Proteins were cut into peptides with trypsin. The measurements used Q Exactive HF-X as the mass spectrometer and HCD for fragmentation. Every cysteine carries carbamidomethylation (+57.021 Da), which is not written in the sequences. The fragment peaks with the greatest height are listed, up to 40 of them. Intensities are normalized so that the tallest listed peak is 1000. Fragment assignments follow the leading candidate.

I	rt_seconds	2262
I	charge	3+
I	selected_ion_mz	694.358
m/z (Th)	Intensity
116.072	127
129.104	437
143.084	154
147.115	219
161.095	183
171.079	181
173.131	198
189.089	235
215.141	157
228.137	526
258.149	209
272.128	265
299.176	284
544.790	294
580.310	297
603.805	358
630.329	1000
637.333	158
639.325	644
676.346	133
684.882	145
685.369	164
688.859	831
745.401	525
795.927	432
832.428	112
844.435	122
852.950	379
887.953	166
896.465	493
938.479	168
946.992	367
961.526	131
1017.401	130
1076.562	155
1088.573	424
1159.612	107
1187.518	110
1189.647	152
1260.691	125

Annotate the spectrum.
y12 2+ at 688.86 | y11 2+ at 639.33 | y13 2+ at 745.40 | y16 2+ at 896.47 | y14 2+ at 795.93 | y15 2+ at 852.95 | y17 2+ at 946.99 | y10 2+ at 603.81 | b3-H2O at 272.13 | b2 at 189.09 | a2 at 161.10 | b2-H2O at 171.08 | y17-NH3 2+ at 938.48 | y16-NH3 2+ at 887.95 | internal TL at 215.14 | y15-NH3 2+ at 844.44

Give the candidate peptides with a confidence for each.
STTSNTLVAPYNDSEAVRR
Estimated confidence: very strong, 99%
Lower-ranked matches: none in contention

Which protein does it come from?
Glutamate-1-semialdehyde 2,1-aminomutase (hemL, A0AAW9JUB4, Carnobacterium maltaromaticum), residues 174 to 192.

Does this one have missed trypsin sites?
Cleavage was missed after R18, for a total of 1.

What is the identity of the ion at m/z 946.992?
Assignment for m/z 946.992: y17 2+, i.e. the last 17 residues (TSNTLVAPYNDSEAVRR), charge 2+.

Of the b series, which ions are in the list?
b2.